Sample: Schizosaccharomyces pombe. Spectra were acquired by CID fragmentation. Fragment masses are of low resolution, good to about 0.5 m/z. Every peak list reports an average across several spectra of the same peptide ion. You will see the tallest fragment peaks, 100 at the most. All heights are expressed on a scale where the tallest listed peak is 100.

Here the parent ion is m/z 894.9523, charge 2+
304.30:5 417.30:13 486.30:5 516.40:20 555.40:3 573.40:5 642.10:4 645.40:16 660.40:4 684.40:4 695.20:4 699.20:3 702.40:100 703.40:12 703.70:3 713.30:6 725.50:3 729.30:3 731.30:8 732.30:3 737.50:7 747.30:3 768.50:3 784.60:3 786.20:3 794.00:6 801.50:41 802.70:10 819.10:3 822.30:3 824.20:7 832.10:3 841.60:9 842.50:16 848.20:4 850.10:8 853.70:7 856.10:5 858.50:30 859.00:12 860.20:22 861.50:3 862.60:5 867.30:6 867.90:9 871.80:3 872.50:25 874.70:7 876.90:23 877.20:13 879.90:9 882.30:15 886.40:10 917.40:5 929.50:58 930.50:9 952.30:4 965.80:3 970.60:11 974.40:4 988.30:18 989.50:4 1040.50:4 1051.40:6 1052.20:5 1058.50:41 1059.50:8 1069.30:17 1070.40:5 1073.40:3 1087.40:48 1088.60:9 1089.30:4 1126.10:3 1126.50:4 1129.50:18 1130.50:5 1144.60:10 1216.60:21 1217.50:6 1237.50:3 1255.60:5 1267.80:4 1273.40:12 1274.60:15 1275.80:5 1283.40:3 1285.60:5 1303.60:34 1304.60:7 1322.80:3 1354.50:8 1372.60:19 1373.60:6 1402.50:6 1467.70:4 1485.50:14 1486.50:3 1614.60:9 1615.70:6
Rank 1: AISDVSSAEGAVGEVLER
Assignment confidence: 99%
Mods: none; Molecular formula: C74H125N21O30; Protein: Uncharacterized hydrolase C215.10 (SPBC215.10, O94314); Order taken from the database: A1-V5
Peak labels: 304.30 is y2 | 417.30 is y3 | 486.30 is b5 | 516.40 is y4 | 573.40 is b6 | 645.40 is y5 | 660.40 is b7 | 684.40 is y6-H2O | 702.40 is y6 | 713.30 is b8-H2O | 731.30 is b8 | 732.30 is b8 13C | 801.50 is y7 | 842.50 is b9-H2O | 860.20 is b9 | 872.50 is y8 | 917.40 is b10 | 929.50 is y9 | 930.50 is y9 13C | 970.60 is b11-H2O | 988.30 is b11 | 1040.50 is y10-H2O | 1058.50 is y10 | 1087.40 is b12 | 1088.60 is b12 13C | 1126.50 is b13-H2O | 1129.50 is y11 | 1130.50 is y11 13C | 1144.60 is b13 | 1216.60 is y12 | 1217.50 is y12 13C | 1255.60 is b14-H2O | 1273.40 is b14 | 1285.60 is y13-H2O | 1303.60 is y13 | 1304.60 is y13 13C | 1354.50 is b15-H2O | 1372.60 is b15 | 1373.60 is b15 13C | 1467.70 is b16-H2O | 1485.50 is b16 | 1486.50 is b16 13C | 1614.60 is b17 | 1615.70 is b17 13C